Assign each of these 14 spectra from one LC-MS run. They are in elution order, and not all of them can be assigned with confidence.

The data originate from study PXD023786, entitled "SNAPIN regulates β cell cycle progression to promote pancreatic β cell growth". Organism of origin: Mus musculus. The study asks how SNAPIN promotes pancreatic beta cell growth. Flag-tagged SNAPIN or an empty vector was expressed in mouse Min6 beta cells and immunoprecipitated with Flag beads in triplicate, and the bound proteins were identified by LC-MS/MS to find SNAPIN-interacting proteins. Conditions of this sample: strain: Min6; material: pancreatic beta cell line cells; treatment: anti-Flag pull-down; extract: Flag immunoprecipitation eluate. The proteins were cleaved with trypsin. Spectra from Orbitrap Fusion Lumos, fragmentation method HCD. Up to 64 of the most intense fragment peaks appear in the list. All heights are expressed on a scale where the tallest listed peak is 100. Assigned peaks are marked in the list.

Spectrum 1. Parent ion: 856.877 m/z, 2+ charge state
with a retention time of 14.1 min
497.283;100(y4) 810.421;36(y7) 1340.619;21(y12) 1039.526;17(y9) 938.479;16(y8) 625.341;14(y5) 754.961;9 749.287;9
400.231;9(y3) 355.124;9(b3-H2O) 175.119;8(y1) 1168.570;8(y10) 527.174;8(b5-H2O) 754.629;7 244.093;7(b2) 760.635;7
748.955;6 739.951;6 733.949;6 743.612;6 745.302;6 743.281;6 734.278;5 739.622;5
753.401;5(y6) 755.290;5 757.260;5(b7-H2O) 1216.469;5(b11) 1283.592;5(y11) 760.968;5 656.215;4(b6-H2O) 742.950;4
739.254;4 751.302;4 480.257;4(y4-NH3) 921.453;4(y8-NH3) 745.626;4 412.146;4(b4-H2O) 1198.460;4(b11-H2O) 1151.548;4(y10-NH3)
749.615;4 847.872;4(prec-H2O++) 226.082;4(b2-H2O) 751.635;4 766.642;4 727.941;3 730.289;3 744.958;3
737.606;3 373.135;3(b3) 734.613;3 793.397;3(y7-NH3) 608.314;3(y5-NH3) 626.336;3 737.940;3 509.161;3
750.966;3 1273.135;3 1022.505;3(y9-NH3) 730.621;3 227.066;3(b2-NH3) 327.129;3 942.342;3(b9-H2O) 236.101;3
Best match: ENQ(+0.98)GDETQGQQPPQR (highly likely); else EN(+0.98)QGDETQGQQPPQR (less likely)

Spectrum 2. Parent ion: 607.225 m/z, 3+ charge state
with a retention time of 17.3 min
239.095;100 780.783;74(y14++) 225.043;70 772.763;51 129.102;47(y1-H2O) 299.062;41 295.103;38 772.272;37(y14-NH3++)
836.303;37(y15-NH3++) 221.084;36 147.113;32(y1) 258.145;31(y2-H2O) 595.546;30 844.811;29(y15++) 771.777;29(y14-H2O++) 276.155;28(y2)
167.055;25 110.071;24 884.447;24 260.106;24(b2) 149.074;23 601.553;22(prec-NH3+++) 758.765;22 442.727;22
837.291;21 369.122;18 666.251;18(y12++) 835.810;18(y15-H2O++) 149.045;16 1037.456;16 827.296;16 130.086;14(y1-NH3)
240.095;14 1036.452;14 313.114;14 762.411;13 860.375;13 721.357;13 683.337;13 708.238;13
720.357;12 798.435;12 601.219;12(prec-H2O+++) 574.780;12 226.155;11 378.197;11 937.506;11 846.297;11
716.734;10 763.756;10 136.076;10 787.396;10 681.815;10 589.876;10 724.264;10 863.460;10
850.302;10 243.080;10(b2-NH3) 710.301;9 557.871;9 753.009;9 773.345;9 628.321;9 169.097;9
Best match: MQNDSAENETAEGEEK with a calcium ion in place of two protons (+37.947 Da); the site is not settled (about even)

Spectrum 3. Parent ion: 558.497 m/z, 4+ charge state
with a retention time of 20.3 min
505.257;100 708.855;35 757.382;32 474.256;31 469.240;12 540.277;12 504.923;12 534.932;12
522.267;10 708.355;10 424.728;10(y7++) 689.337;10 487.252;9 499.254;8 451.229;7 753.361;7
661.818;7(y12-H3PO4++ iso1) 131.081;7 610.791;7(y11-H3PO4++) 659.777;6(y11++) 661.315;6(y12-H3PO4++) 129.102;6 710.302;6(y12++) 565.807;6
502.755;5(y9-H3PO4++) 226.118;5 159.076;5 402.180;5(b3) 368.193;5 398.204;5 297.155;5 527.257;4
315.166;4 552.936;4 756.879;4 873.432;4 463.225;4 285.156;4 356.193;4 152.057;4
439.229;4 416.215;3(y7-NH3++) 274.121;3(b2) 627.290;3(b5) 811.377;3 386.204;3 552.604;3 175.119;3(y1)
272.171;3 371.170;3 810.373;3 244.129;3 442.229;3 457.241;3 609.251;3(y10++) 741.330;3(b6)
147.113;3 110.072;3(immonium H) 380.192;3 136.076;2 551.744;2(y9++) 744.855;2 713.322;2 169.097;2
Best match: LC(+57.02)QPQNATTDSS(+79.97)PPREHGR (more likely than not); else LC(+57.02)QPQNATTDS(+79.97)SPPREHGR (less likely)

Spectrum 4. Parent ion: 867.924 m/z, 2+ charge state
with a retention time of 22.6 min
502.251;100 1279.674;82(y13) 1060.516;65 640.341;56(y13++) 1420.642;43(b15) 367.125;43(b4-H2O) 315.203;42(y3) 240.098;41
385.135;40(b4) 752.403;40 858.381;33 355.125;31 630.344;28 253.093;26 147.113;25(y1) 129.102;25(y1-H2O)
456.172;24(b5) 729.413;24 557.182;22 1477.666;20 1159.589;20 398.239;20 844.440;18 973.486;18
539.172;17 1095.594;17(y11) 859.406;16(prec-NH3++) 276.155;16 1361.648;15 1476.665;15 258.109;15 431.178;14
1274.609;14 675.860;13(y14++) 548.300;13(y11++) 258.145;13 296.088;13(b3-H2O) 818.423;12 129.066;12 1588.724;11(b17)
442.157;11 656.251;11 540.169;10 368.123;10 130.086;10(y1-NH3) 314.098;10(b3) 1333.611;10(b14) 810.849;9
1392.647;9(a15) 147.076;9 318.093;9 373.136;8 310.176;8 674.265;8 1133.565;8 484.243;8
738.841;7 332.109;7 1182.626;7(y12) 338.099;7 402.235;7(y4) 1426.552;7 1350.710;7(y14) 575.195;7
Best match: EN(-17.03)SAAPSPGRPQSASPAK (about even)

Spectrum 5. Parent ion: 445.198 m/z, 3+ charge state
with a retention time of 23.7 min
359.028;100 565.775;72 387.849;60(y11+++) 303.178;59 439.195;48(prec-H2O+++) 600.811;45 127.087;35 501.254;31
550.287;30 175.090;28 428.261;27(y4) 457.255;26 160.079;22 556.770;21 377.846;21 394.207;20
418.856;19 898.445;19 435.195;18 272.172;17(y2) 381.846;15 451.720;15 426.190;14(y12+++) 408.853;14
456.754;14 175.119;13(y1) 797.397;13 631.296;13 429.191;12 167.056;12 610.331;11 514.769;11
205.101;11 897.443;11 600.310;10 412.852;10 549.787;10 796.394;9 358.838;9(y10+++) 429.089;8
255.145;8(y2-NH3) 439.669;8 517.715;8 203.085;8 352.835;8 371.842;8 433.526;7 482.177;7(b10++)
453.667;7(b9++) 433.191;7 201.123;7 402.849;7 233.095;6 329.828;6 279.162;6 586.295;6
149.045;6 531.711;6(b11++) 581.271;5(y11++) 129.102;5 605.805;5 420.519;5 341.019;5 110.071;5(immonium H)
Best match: GDSSHVVGEGVPR and a calcium ion in place of two protons (+37.947 Da), position not fixed by the fragments (about even)

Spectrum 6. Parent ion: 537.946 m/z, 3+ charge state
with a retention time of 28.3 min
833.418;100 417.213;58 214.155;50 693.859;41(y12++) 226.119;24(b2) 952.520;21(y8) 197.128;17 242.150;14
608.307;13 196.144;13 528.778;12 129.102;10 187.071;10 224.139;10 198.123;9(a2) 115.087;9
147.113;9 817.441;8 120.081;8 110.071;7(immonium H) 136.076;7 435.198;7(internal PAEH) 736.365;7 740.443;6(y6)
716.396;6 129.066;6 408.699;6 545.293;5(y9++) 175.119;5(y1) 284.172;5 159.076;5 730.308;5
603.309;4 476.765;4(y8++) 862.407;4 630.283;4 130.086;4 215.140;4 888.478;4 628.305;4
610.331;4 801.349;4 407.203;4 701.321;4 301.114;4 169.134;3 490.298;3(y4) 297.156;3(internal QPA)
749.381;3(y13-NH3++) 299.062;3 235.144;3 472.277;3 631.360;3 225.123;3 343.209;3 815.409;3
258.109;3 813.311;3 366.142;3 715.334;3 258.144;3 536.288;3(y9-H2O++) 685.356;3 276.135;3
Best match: PQPAEHPDHLTITR (highly likely)

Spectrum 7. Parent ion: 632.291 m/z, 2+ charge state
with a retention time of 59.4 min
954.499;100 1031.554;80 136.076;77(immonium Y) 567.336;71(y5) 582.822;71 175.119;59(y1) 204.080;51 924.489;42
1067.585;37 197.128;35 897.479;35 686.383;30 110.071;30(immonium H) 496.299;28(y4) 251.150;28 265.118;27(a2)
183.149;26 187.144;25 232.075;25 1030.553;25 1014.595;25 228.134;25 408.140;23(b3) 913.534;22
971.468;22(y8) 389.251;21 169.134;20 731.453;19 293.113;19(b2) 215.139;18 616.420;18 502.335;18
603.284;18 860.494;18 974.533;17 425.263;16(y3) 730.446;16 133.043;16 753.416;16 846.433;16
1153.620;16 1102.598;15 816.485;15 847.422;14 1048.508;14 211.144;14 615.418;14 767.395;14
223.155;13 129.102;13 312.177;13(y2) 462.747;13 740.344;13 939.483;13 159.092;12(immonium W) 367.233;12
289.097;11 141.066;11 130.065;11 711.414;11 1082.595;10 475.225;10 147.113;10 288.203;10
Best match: YEDAW(+31.99)AALHR (less likely)

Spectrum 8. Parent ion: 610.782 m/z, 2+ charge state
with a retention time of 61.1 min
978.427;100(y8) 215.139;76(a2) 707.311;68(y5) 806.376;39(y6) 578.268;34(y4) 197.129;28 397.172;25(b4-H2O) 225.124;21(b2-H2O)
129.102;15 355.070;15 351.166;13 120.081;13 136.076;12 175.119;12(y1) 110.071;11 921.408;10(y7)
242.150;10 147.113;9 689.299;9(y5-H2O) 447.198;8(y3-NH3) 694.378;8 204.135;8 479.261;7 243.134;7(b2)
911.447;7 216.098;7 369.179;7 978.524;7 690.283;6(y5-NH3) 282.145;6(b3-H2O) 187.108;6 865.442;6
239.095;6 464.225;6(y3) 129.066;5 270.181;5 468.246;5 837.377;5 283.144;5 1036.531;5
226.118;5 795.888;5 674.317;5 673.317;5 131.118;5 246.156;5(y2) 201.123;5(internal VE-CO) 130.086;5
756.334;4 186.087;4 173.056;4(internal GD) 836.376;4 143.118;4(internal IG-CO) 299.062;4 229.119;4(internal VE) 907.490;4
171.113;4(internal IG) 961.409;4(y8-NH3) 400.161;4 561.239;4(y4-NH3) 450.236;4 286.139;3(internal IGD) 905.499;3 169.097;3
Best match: EIGDVENW(+31.99)AR (highly likely)

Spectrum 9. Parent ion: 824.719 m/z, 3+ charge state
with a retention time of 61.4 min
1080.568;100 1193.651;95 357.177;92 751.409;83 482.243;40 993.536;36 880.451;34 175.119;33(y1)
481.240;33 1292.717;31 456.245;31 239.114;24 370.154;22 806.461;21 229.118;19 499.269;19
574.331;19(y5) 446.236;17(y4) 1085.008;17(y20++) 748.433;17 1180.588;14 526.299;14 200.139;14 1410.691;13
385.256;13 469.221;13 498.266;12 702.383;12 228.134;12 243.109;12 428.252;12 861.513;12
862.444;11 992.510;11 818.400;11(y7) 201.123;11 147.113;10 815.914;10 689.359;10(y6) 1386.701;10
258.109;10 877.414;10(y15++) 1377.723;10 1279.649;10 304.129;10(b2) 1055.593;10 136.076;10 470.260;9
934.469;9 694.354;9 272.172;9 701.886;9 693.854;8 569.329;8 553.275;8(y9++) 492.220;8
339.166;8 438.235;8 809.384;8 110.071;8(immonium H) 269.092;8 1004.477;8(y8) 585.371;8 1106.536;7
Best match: TW(+15.99)SGSIAHGPELDTWEDKPSSR (about even)

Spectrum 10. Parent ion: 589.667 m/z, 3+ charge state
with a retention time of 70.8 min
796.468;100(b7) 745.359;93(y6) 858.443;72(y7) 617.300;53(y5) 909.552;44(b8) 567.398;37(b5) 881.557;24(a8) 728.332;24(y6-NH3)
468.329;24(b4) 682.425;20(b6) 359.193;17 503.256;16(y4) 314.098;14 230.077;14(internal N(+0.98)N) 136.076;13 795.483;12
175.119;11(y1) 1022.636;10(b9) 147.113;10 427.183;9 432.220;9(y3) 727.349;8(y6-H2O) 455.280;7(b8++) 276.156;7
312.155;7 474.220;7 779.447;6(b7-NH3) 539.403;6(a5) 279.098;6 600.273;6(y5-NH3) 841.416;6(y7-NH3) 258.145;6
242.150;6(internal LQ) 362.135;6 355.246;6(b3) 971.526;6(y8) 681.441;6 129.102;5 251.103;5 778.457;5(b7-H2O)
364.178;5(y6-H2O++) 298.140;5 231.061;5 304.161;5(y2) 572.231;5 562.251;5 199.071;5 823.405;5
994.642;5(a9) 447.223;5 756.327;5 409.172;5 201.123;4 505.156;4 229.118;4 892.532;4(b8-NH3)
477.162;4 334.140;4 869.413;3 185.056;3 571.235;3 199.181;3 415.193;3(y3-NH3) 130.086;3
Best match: RVVLVN(+0.98)NILQNAQER (highly likely); else RVVLVNN(+0.98)ILQNAQER (less likely)

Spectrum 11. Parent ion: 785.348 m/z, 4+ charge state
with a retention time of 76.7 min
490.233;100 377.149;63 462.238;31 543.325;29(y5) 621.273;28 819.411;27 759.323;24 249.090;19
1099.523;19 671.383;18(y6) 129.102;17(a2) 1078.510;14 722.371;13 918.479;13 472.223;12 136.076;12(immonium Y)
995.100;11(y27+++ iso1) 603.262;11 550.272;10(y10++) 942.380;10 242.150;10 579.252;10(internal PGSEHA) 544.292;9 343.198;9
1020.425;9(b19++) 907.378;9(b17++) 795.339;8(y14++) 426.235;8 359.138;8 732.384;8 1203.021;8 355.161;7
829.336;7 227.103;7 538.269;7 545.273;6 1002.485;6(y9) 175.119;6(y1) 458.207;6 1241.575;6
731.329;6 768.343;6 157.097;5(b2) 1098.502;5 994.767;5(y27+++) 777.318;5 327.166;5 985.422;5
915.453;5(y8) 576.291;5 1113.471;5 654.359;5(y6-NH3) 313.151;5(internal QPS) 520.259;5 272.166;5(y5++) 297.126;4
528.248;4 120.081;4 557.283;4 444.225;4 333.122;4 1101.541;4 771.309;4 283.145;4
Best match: GVPGSEHAPPPSSWYPEPEPSEDQPSALR + a calcium ion in place of two protons (+37.947 Da) (site open) (about even)

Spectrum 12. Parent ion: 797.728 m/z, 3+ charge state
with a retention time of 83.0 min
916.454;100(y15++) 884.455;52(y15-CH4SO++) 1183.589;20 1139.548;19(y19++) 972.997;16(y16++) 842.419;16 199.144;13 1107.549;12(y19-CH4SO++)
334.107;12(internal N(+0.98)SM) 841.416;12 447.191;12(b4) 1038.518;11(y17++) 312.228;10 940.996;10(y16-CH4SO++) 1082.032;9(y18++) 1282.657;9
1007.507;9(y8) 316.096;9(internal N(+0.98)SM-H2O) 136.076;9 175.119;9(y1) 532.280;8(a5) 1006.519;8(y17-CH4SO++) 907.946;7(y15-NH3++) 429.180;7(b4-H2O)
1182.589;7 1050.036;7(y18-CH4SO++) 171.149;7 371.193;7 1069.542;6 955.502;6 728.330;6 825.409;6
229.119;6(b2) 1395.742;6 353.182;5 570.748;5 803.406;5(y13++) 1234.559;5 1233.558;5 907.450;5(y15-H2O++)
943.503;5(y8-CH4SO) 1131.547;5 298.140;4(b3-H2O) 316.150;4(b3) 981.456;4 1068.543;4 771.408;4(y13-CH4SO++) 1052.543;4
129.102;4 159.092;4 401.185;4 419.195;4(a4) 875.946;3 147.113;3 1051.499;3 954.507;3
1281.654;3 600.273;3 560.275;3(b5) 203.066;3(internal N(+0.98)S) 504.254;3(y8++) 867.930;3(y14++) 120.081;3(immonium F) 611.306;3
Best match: LN(+0.98)SMLPEAERLEPFSM(+15.99)KPER (highly likely)

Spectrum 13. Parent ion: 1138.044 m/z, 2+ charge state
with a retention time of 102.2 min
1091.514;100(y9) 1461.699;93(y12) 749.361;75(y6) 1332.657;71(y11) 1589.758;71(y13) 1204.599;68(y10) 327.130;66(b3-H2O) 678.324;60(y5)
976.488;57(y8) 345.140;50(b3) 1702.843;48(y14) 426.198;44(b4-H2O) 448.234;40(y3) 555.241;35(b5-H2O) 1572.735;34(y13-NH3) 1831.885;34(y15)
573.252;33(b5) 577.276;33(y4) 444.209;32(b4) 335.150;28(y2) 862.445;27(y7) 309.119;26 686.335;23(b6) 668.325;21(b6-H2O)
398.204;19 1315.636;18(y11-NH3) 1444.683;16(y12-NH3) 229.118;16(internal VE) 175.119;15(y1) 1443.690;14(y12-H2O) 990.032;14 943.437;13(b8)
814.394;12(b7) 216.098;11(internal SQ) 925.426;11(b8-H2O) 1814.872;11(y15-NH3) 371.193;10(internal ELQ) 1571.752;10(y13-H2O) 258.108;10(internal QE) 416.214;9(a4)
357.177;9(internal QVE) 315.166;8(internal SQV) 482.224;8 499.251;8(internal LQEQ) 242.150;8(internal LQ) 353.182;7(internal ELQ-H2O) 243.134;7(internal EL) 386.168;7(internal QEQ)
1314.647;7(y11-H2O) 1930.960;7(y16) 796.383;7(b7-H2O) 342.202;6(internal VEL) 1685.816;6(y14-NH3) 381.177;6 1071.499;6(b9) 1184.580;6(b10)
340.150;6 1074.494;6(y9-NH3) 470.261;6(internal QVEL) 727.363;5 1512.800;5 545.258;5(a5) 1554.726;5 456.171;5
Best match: ESQVELQEQIDNLATELC(+57.02)R (more likely than not)

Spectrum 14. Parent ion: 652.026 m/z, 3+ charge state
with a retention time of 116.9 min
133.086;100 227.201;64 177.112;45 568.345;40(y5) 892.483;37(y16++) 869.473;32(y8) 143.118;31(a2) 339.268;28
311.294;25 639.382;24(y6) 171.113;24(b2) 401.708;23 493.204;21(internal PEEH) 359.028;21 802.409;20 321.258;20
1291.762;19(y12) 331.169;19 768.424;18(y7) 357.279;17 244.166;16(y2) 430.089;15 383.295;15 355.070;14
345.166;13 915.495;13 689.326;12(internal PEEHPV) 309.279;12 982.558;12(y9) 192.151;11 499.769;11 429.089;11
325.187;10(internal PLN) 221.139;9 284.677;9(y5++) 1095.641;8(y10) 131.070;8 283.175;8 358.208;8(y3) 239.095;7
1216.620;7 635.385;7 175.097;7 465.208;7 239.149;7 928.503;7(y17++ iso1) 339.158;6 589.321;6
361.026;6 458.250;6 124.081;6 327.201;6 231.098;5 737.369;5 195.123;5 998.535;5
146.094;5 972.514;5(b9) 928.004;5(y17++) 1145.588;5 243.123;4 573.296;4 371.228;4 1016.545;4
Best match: VAPEEHPVLLTEAPLNPK (highly likely); else VAPDEHPILLTEAPLNPK (less likely)